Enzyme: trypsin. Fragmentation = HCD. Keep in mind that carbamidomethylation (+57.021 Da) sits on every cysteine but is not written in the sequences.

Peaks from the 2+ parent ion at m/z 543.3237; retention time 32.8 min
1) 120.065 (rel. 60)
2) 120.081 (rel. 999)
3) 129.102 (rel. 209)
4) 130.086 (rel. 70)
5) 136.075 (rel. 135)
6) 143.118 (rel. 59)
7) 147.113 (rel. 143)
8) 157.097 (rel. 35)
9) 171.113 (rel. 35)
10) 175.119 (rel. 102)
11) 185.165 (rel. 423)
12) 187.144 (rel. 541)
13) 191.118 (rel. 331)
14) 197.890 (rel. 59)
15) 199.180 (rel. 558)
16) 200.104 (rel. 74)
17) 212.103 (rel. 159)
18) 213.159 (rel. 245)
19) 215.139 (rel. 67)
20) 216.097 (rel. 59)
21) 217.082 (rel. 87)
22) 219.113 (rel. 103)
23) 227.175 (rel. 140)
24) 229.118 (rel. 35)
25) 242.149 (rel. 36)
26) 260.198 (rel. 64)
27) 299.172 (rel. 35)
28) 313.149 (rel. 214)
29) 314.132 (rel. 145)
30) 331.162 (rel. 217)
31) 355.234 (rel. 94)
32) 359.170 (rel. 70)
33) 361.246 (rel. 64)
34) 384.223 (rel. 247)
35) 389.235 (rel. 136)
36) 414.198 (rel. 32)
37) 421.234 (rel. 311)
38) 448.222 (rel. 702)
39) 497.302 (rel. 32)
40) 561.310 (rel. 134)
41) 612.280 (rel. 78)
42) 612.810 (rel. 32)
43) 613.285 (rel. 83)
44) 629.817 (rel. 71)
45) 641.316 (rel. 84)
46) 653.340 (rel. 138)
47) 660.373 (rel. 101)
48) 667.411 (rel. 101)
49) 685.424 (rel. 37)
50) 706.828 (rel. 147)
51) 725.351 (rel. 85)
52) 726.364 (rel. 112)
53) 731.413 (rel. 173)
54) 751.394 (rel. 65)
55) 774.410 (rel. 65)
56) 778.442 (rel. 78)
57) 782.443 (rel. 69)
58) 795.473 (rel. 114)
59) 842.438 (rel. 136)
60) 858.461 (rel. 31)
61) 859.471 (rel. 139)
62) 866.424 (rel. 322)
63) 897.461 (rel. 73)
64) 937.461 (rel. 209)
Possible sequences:
- LIQAVLPGM[+15.9949]K: high, 99%
Elemental formula: C49H88N12O13S
Calculated mass: 1084.6315 Da
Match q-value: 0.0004
Measured neutral mass: 1084.633 Da
Peak annotations:
1) 120.065 (rel. 60) "unassigned"
2) 120.081 (rel. 999) "unassigned"
3) 129.102 (rel. 209) "y1-H2O"
4) 130.086 (rel. 70) "y1-NH3"
5) 136.075 (rel. 135) "unassigned"
6) 143.118 (rel. 59) "unassigned"
7) 147.113 (rel. 143) "y1"
8) 157.097 (rel. 35) "unassigned"
9) 171.113 (rel. 35) "unassigned"
10) 175.119 (rel. 102) "unassigned"
11) 185.165 (rel. 423) "unassigned"
12) 187.144 (rel. 541) "unassigned"
13) 191.118 (rel. 331) "unassigned"
14) 197.890 (rel. 59) "unassigned"
15) 199.180 (rel. 558) "a2"
16) 200.104 (rel. 74) "unassigned"
17) 212.103 (rel. 159) "unassigned"
18) 213.159 (rel. 245) "unassigned"
19) 215.139 (rel. 67) "unassigned"
20) 216.097 (rel. 59) "unassigned"
21) 217.082 (rel. 87) "unassigned"
22) 219.113 (rel. 103) "unassigned"
23) 227.175 (rel. 140) "b2"
24) 229.118 (rel. 35) "unassigned"
25) 242.149 (rel. 36) "unassigned"
26) 260.198 (rel. 64) "unassigned"
27) 299.172 (rel. 35) "internal QAV"
28) 313.149 (rel. 214) "unassigned"
29) 314.132 (rel. 145) "unassigned"
30) 331.162 (rel. 217) "unassigned"
31) 355.234 (rel. 94) "b3"
32) 359.170 (rel. 70) "unassigned"
33) 361.246 (rel. 64) "unassigned"
34) 384.223 (rel. 247) "y4-CH4SO"
35) 389.235 (rel. 136) "unassigned"
36) 414.198 (rel. 32) "unassigned"
37) 421.234 (rel. 311) "unassigned"
38) 448.222 (rel. 702) "y4"
39) 497.302 (rel. 32) "unassigned"
40) 561.310 (rel. 134) "y5"
41) 612.280 (rel. 78) "unassigned"
42) 612.810 (rel. 32) "unassigned"
43) 613.285 (rel. 83) "unassigned"
44) 629.817 (rel. 71) "unassigned"
45) 641.316 (rel. 84) "unassigned"
46) 653.340 (rel. 138) "unassigned"
47) 660.373 (rel. 101) "y6"
48) 667.411 (rel. 101) "y7-CH4SO"
49) 685.424 (rel. 37) "unassigned"
50) 706.828 (rel. 147) "unassigned"
51) 725.351 (rel. 85) "unassigned"
52) 726.364 (rel. 112) "unassigned"
53) 731.413 (rel. 173) "y7"
54) 751.394 (rel. 65) "unassigned"
55) 774.410 (rel. 65) "unassigned"
56) 778.442 (rel. 78) "unassigned"
57) 782.443 (rel. 69) "unassigned"
58) 795.473 (rel. 114) "y8-CH4SO"
59) 842.438 (rel. 136) "y8-NH3"
60) 858.461 (rel. 31) "unassigned"
61) 859.471 (rel. 139) "y8"
62) 866.424 (rel. 322) "unassigned"
63) 897.461 (rel. 73) "unassigned"
64) 937.461 (rel. 209) "unassigned"
Probable co-eluting peptide: FADENFTLK, 2+, precursor 542.77. Ions: 219.11 (b2), 260.20 (y2), 361.25 (y3), 751.39 (y6), 866.42 (y7), 937.46 (y8)